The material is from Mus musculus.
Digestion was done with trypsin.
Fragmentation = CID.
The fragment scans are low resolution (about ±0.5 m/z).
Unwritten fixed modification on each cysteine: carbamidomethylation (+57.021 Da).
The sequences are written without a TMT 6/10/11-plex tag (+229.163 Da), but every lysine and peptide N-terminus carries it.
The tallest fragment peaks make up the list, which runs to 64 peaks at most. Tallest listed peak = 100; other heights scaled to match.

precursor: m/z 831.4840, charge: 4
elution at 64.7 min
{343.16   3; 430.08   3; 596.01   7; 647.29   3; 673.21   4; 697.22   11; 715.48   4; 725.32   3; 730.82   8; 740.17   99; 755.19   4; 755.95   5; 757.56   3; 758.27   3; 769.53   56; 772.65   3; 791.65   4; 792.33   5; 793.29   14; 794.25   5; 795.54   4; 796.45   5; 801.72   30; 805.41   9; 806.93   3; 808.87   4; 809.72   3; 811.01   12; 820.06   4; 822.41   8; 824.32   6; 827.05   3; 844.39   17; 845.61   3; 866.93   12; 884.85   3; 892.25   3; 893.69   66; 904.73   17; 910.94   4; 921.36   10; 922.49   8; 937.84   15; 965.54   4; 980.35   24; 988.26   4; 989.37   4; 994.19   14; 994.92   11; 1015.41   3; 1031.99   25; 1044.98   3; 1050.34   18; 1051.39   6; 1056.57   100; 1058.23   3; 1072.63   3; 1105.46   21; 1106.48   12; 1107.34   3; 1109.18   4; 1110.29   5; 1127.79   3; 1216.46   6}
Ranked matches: {"LSYAEVCQKPPKEPSPVLVQPLR": 0.99}
Mods: only the fixed ones
Calculated monoisotopic mass: 3321.9091 Da
Precursor error: -0.7 ppm
Matched intensity: 58%
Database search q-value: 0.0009
From protein: La-related protein 4 (Larp4, Q8BWW4)
Position in protein: 612-634
Residues the ladder does not order: Y3-E5, C7-K9, P14-S15, L18-Q20, P21-L22
Matched peaks:
{343.16   3 [b1]; 430.08   3 [b2]; 596.01   7 [n/a]; 647.29   3 [n/a]; 673.21   4 [n/a]; 697.22   11 [b12^3]; 715.48   4 [n/a]; 725.32   3 [y6]; 730.82   8 [n/a]; 740.17   99 [b13^3]; 755.19   4 [n/a]; 755.95   5 [n/a]; 757.56   3 [n/a]; 758.27   3 [n/a]; 769.53   56 [b9^2]; 772.65   3 [n/a]; 791.65   4 [n/a]; 792.33   5 [n/a]; 793.29   14 [b5]; 794.25   5 [b5+i]; 795.54   4 [n/a]; 796.45   5 [y12^2]; 801.72   30 [b15^3]; 805.41   9 [n/a]; 806.93   3 [n/a]; 808.87   4 [n/a]; 809.72   3 [n/a]; 811.01   12 [y17^3]; 820.06   4 [n/a]; 822.41   8 [n/a]; 824.32   6 [y7]; 827.05   3 [n/a]; 844.39   17 [n/a]; 845.61   3 [n/a]; 866.93   12 [b17^3 or b11^2]; 884.85   3 [n/a]; 892.25   3 [b6]; 893.69   66 [y14^2]; 904.73   17 [b18^3 or y20-H2O^3]; 910.94   4 [n/a]; 921.36   10 [y8]; 922.49   8 [n/a]; 937.84   15 [n/a]; 965.54   4 [n/a]; 980.35   24 [b20^3]; 988.26   4 [n/a]; 989.37   4 [n/a]; 994.19   14 [y22^3]; 994.92   11 [n/a]; 1015.41   3 [n/a]; 1031.99   25 [n/a]; 1044.98   3 [b12^2]; 1050.34   18 [b22^3]; 1051.39   6 [n/a]; 1056.57   100 [n/a]; 1058.23   3 [n/a]; 1072.63   3 [n/a]; 1105.46   21 [y10]; 1106.48   12 [y10+i]; 1107.34   3 [n/a]; 1109.18   4 [n/a]; 1110.29   5 [n/a]; 1127.79   3 [n/a]; 1216.46   6 [n/a]}